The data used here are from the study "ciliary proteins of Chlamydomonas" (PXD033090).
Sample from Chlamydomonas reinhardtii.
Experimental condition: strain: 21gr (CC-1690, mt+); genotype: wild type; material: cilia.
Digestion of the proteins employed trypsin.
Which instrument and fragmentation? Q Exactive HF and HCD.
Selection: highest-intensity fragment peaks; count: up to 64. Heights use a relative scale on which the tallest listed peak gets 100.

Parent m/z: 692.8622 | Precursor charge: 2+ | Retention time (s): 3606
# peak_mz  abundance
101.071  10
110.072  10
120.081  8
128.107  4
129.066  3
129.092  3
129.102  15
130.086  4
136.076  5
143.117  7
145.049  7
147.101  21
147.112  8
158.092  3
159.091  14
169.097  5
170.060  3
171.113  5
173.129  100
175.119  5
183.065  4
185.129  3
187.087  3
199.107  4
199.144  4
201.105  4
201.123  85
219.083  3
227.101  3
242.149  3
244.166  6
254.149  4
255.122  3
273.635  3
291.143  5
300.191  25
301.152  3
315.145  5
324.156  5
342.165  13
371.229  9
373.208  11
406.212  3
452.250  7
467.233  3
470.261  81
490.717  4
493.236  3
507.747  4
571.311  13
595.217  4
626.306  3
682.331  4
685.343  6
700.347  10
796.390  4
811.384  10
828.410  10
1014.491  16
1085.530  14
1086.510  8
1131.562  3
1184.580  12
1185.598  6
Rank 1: TVVAWQETPPEK
ID confidence: confident, 99%
Modified residues: none | Elemental formula: C63H97N15O20 | Calculated monoisotopic mass: 1383.7034 Da | Precursor error: +4.6 ppm | Matched intensity: 73% | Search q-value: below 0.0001 | Organism: Chlamydomonas reinhardtii | Neutral mass: 1383.710 Da
Ion assignments: 101.07 is immonium Q, 129.10 is y_1-H2O, 130.09 is y_1-NH3, 143.12 is int. VA-CO, 147.11 is y_1, 159.09 is immonium W, 171.11 is int. VA, 173.13 is a_2, 199.11 is int. TP, 199.14 is int. VV, 201.12 is b_2, 227.10 is int. PE, 300.19 is b_3, 315.15 is int. WQ, 324.16 is int. PPE, 342.17 is y_6-NH3++, 371.23 is b_4, 373.21 is y_3, 452.25 is y_4-H2O, 470.26 is y_4, 507.75 is y_8++, 571.31 is y_5, 700.35 is y_6, 796.39 is b_7-H2O, 811.38 is y_7-NH3, 828.41 is y_7, 1014.49 is y_8, 1085.53 is y_9